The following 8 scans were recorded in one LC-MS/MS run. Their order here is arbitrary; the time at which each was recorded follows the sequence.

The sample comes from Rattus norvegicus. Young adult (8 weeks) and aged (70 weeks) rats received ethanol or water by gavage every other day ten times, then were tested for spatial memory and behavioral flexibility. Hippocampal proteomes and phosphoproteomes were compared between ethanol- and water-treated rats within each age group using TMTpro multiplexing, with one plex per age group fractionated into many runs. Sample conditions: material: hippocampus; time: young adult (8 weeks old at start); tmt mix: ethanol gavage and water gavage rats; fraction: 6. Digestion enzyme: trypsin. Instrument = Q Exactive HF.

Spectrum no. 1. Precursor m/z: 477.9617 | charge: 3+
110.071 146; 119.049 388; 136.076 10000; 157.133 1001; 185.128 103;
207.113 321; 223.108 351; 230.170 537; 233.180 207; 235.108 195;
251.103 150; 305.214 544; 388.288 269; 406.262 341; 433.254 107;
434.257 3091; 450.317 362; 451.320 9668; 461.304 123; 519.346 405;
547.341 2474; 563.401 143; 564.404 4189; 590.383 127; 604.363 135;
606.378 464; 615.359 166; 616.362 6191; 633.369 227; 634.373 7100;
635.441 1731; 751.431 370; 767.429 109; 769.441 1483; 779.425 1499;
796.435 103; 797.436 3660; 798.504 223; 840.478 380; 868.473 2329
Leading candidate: [TMTpro]-EISYAIK[TMTpro]
P(correct): 99%
Assignments:
ion	m/z
Y immonium	136.076
int. AI-CO	157.133
int. AI	185.128
int. YA-CO	207.113
int. SY-CO	223.108
int. YA	235.108
int. SY	251.103
cleaved tag	305.214
a(1)	406.262
b(1)	434.257
y(1)	451.320
a(2)	519.346
b(2)	547.341
y(2)	564.404
a(3)	606.378
b(3)-H2O	616.362
b(3)	634.373
y(3)	635.441
a(4)	769.441
b(4)-H2O	779.425
b(4)	797.436
y(4)	798.504
a(5)	840.478
b(5)	868.473
tR = 68.8 min

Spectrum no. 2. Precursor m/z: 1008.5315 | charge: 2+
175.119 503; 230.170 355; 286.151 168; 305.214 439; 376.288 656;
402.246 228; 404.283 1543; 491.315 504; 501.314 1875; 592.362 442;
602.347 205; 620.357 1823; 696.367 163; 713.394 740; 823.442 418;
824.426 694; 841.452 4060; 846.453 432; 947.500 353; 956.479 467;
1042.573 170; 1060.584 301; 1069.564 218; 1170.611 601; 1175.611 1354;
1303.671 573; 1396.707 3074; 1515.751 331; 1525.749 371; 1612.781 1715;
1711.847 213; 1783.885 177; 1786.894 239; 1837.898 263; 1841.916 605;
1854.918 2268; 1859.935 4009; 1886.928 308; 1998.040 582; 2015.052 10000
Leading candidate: [TMTpro]-VSEPETIDQPDVVQR
P(correct): 99%
Assignments:
ion	m/z
y(1)	175.119
y(2)-NH3	286.151
cleaved tag	305.214
a(1)	376.288
y(3)	402.246
b(1)	404.283
b(2)	491.315
y(4)	501.314
a(3)	592.362
b(3)-H2O	602.347
b(3)	620.357
y(6)-NH3	696.367
y(6)	713.394
y(7)-H2O	823.442
y(7)-NH3	824.426
y(7)	841.452
b(5)	846.453
b(6)	947.500
y(8)	956.479
b(7)-H2O	1042.573
b(7)	1060.584
y(9)	1069.564
y(10)	1170.611
b(8)	1175.611
b(9)	1303.671
y(12)	1396.707
b(11)	1515.751
y(13)	1525.749
y(14)	1612.781
tR = 62.6 min

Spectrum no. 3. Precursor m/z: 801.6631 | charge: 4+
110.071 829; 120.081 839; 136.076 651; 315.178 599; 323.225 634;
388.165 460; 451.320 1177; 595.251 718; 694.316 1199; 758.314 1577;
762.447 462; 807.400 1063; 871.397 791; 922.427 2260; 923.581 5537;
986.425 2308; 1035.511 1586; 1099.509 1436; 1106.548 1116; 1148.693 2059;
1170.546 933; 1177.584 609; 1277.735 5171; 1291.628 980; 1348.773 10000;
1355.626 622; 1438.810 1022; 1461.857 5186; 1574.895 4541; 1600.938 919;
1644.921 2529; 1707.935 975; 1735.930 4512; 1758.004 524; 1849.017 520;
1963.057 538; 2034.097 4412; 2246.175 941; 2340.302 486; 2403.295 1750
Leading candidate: [TMTpro]-K[TMTpro]ADPQEAINC[Carbamidomethyl]LNAAIDIYTDM[Oxidation]GR
P(correct): 99%
Assignments:
ion	m/z
Y immonium	136.076
y(3)-CH4SO	315.178
int. INC[Carbamidomethyl]	388.165
y(5)	595.251
y(6)-CH4SO	694.316
y(6)	758.314
y(7)-CH4SO	807.400
y(7)	871.397
y(8)-CH4SO	922.427
b(3)	923.581
y(8)	986.425
y(9)-CH4SO	1035.511
y(9)	1099.509
y(10)-CH4SO	1106.548
b(5)	1148.693
y(10)	1170.546
y(11)-CH4SO	1177.584
b(6)	1277.735
y(12)-CH4SO	1291.628
b(7)	1348.773
y(12)	1355.626
b(8)	1461.857
a(10)	1707.935
b(10)	1735.930
b(11)	1849.017
b(12)	1963.057
b(13)	2034.097
tR = 98.3 min

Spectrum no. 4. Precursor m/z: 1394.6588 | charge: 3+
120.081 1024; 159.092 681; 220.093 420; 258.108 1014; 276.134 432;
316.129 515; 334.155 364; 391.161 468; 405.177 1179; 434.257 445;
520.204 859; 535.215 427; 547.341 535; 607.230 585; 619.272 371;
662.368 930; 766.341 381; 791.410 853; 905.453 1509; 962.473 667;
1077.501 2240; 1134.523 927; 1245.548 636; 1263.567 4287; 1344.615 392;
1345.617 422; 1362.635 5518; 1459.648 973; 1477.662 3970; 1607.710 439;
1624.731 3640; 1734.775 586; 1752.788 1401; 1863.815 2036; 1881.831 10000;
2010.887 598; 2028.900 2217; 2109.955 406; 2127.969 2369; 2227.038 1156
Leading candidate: [TMTpro]-ELDENGDGEVDFQEFVVLVAALTVAC[Carbamidomethyl]NNFFWENS
P(correct): 99%
Assignments:
ion	m/z
F immonium	120.081
W immonium	159.092
y(2)	220.093
int. QE	258.108
int. FQ	276.134
int. WE	316.129
int. FW	334.155
int. DFQ	391.161
int. FQE	405.177
b(1)	434.257
int. DFQE	520.204
y(4)	535.215
b(2)	547.341
b(3)	662.368
b(4)	791.410
b(5)	905.453
b(6)	962.473
b(7)	1077.501
b(8)	1134.523
b(9)-H2O	1245.548
b(9)	1263.567
b(10)-H2O	1344.615
b(10)-NH3	1345.617
b(10)	1362.635
b(11)-H2O	1459.648
b(11)	1477.662
b(12)-NH3	1607.710
b(12)	1624.731
b(13)-H2O	1734.775
b(13)	1752.788
b(14)-H2O	1863.815
b(14)	1881.831
b(15)-H2O	2010.887
b(15)	2028.900
b(16)-H2O	2109.955
b(16)	2127.969
b(17)	2227.038
tR = 112.5 min

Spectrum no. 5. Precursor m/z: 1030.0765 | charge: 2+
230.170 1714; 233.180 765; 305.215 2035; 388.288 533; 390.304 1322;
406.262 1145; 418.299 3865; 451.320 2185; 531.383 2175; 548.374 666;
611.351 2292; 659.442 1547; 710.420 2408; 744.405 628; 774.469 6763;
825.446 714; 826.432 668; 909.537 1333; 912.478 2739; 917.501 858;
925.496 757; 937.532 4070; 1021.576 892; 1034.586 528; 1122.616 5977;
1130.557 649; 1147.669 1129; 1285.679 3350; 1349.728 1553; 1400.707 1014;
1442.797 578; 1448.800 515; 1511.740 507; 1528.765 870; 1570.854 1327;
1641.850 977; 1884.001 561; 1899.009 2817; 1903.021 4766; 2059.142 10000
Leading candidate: [TMTpro]-LLQDYPISDVC[Carbamidomethyl]K[TMTpro]
P(correct): 99%
Assignments:
ion	m/z
cleaved tag	305.215
a(1)	390.304
b(1)	418.299
y(1)	451.320
b(2)	531.383
y(2)	611.351
b(3)	659.442
y(3)	710.420
b(4)	774.469
y(4)	825.446
a(5)	909.537
y(5)	912.478
b(5)	937.532
b(6)	1034.586
y(7)	1122.616
b(7)	1147.669
y(8)	1285.679
b(9)	1349.728
y(9)	1400.707
b(10)	1448.800
y(10)-NH3	1511.740
y(10)	1528.765
y(11)	1641.850
prec	2059.142
tR = 89.7 min

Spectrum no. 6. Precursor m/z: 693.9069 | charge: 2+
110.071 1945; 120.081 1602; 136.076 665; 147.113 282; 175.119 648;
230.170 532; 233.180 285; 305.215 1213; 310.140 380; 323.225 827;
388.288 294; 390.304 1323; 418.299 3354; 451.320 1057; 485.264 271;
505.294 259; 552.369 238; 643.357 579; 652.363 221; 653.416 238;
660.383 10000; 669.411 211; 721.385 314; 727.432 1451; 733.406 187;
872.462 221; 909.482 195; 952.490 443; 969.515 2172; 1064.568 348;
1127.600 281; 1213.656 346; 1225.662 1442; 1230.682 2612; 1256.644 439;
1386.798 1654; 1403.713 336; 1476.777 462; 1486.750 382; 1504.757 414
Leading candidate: [TMTpro]-LPPDPLFQR
P(correct): 99%
Assignments:
ion	m/z
F immonium	120.081
y(1)	175.119
cleaved tag	305.215
int. PPD	310.140
a(1)	390.304
b(1)	418.299
y(8)++	485.264
y(5)-NH3	643.357
y(5)	660.383
b(4)	727.432
y(7)	872.462
y(8)-NH3	952.490
y(8)	969.515
prec	1386.798
tR = 85.7 min

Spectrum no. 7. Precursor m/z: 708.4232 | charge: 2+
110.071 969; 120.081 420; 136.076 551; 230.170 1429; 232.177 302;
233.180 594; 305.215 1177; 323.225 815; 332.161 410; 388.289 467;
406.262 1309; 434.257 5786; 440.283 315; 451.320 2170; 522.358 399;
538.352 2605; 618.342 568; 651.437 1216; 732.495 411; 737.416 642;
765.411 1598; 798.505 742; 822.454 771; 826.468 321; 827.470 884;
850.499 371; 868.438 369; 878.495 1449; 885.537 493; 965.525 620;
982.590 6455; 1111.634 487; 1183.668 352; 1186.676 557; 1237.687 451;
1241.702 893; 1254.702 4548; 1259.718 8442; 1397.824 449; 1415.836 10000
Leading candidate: [TMTpro]-EPSFISK[TMTpro]
P(correct): 99%
Assignments:
ion	m/z
F immonium	120.081
cleaved tag	305.215
int. PSF	332.161
a(1)	406.262
b(1)	434.257
y(1)	451.320
y(2)	538.352
b(3)	618.342
y(3)	651.437
a(4)	737.416
b(4)	765.411
y(4)	798.505
a(5)	850.499
b(5)	878.495
y(5)	885.537
b(6)	965.525
y(6)	982.590
prec	1415.836
tR = 67.3 min

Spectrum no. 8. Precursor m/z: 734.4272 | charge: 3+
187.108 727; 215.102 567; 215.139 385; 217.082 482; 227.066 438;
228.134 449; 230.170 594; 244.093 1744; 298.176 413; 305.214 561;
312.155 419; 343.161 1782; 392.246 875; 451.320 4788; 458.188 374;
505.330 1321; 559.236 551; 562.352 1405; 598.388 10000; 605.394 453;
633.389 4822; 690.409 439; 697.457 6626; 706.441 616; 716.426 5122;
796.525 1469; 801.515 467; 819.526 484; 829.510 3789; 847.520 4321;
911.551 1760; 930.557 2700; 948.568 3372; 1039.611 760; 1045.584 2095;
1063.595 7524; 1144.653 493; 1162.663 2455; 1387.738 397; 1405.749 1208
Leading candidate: [TMTpro]-SIGATLTDVQDVVFK[TMTpro]
P(correct): 99%
Assignments:
ion	m/z
int. DV-CO	187.108
int. DV	215.102
int. TL	215.139
int. TD	217.082
int. VQ	228.134
int. QD	244.093
cleaved tag	305.214
int. DVQ	343.161
b(1)	392.246
y(1)	451.320
int. DVQD	458.188
b(2)	505.330
b(3)	562.352
y(2)	598.388
a(4)	605.394
b(4)	633.389
y(3)	697.457
b(5)-H2O	716.426
y(4)	796.525
a(6)	819.526
b(6)-H2O	829.510
b(6)	847.520
y(5)	911.551
b(7)-H2O	930.557
b(7)	948.568
y(6)	1039.611
b(8)-H2O	1045.584
b(8)	1063.595
b(9)-H2O	1144.653
b(9)	1162.663
b(11)-H2O	1387.738
b(11)	1405.749
tR = 101.8 min